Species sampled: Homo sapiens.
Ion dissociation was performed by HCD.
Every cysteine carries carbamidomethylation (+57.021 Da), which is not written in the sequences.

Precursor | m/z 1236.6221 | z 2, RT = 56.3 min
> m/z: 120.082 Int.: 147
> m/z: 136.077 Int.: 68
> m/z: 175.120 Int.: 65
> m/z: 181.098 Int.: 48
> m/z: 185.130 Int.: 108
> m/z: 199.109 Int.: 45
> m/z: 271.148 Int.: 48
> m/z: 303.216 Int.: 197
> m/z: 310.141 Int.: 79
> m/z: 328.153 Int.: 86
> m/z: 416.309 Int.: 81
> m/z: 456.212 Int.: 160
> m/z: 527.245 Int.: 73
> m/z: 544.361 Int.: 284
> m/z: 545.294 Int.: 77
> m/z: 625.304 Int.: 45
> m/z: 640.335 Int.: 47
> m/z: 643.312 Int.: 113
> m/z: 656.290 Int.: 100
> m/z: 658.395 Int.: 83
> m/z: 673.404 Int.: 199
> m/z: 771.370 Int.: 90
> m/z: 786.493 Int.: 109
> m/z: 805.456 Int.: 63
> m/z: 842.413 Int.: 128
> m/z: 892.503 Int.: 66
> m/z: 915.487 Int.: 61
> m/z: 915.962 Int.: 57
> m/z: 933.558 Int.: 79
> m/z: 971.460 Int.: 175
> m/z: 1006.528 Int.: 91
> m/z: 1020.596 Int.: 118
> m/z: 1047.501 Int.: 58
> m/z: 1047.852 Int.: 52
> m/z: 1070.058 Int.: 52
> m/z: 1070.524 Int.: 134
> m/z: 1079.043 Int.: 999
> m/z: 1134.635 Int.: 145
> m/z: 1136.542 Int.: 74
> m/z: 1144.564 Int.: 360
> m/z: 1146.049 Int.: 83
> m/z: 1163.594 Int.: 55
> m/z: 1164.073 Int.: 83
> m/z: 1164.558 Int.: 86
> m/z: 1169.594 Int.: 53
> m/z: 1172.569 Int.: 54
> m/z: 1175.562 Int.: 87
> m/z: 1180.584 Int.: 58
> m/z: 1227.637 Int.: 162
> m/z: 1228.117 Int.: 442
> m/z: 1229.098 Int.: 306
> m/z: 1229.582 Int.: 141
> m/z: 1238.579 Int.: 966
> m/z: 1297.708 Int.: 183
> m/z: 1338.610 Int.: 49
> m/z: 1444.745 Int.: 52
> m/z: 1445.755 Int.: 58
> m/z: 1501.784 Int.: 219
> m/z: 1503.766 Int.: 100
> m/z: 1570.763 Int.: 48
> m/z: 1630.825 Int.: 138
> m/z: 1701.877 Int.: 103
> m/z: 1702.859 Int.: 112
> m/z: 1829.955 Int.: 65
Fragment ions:
- 120.08: F immonium
- 136.08: Y immonium
- 181.10: int PT-H2O
- 185.13: b2+
- 199.11: int PT
- 303.22: y2+
- 310.14: int PTE-H2O
- 328.15: int PTE
- 416.31: y3+
- 456.21: int PTEQ
- 544.36: y4+
- 625.30: b6-H2O+
- 640.34: y10-H2O++
- 643.31: b6+
- 656.29: int PTEQAE
- 673.40: y5+
- 771.37: b7+
- 786.49: y6+
- 842.41: b8+
- 915.49: y15++
- 933.56: y7+
- 971.46: b9+
- 1020.60: y8+
- 1070.52: y18-NH3++
- 1079.04: y18++
- 1134.64: y9+
- 1144.56: y19++
- 1163.59: b20++
- 1175.56: b11+
- 1227.64: parent-H2O++
- 1228.12: parent-NH3++
- 1297.71: y10+
- 1338.61: b12+
- 1444.75: y11+
- 1445.76: y11+ M+1
- 1501.78: y12+
- 1630.83: y13+
- 1701.88: y14+
- 1829.96: y15+
Match: LAMPTEQAEGFYNSFLEQLRK
Confidence: 99%
Modified residues: none; Elemental formula: C111H170N28O34S; Calculated mass: 2471.2155 Da; Protein match: D-aminoacyl-tRNA deacylase 1 (DTD1, Q8TEA8); Species: Homo sapiens; Neutral mass: 2471.230 Da